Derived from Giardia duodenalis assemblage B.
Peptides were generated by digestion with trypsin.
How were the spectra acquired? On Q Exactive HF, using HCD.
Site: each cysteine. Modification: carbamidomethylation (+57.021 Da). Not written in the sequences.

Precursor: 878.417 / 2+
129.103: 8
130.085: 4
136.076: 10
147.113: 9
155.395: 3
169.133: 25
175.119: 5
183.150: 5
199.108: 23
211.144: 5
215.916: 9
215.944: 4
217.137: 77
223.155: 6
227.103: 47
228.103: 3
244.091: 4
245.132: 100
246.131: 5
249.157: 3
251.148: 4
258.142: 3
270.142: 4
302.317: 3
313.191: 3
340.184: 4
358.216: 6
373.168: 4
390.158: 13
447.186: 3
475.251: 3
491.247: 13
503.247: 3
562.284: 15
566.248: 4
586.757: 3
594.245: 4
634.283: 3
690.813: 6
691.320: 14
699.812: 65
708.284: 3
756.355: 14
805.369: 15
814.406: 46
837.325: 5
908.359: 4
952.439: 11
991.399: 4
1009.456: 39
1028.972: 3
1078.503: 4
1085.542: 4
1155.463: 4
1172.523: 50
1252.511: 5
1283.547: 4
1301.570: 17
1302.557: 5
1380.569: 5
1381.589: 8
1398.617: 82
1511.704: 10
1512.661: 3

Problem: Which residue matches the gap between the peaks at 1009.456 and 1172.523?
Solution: A gap of 163.067 fits tyrosine (Y), residue mass 163.063.

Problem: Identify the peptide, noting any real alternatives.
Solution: IMLPEYGFNEATNEK
Chance of being right: 0.99

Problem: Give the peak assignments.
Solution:
  245.132 b2
  1398.617 y12
  217.137 a2
  699.812 y12++
  1172.523 y10
  227.103 int. PE
  1009.456 y9
  199.108 int. PE-CO
  1301.570 y11
  805.369 y7
  562.284 y5
  756.355 y13++
  691.320 y6
  491.247 y4
  952.439 y8
  136.076 Imm-Y
  1511.704 y13
  147.113 y1
  1381.589 y12-NH3
  129.103 y1-H2O
  358.216 b3
  690.813 y12-H2O++
  183.150 int. LP-CO
  211.144 int. LP
  244.091 int. NE
  340.184 int. LPE
  130.085 y1-NH3
  373.168 y3-NH3
  1283.547 y11-H2O
  258.142 y2-H2O
  447.186 int. PEYG
  503.247 int. LPEY

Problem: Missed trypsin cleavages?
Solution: The peptide contains none.

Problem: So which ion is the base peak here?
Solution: m/z 245.132 is due to b2, that is, the first 2 residues (IM), charge 1+.